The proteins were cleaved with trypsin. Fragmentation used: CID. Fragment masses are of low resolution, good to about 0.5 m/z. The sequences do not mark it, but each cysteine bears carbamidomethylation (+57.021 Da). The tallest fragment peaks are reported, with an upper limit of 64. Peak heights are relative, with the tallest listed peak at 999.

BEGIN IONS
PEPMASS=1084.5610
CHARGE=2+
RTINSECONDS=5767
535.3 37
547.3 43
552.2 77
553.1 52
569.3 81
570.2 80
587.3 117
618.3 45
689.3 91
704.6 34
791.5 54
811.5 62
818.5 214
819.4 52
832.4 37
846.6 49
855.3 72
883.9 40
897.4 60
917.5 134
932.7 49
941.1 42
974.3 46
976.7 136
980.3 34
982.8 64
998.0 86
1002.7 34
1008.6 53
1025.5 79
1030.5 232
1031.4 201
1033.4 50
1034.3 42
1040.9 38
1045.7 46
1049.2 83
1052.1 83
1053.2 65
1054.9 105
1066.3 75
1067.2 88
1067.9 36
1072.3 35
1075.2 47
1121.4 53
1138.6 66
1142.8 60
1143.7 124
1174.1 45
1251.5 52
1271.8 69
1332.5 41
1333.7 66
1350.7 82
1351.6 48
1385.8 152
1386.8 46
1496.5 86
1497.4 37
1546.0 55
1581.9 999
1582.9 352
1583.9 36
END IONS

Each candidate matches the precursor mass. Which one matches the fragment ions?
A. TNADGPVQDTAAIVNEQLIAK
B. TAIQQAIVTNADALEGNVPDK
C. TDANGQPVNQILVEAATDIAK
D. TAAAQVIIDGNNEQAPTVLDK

C
The number of matched b and y ions is 6 for A, 3 for B, 22 for C and 5 for D.

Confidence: 99%
Peaks accounted for: y5 = 547.3 | b6-H2O = 569.3 | b6 = 587.3 | y6 = 618.3 | y7 = 689.3 | y15(2+) = 791.5 | y8 = 818.5 | y8 M+1 = 819.4 | b9 = 897.4 | y9 = 917.5 | y18(2+) = 941.1 | y19(2+) = 976.7 | b10 = 1025.5 | y10 = 1030.5 | b11 = 1138.6 | y11 = 1143.7 | b12 = 1251.5 | y12 = 1271.8 | b13-NH3 = 1333.7 | b13 = 1350.7 | b13 M+1 = 1351.6 | y13 = 1385.8 | y13 M+1 = 1386.8 | y15 = 1581.9 | y15 M+1 = 1582.9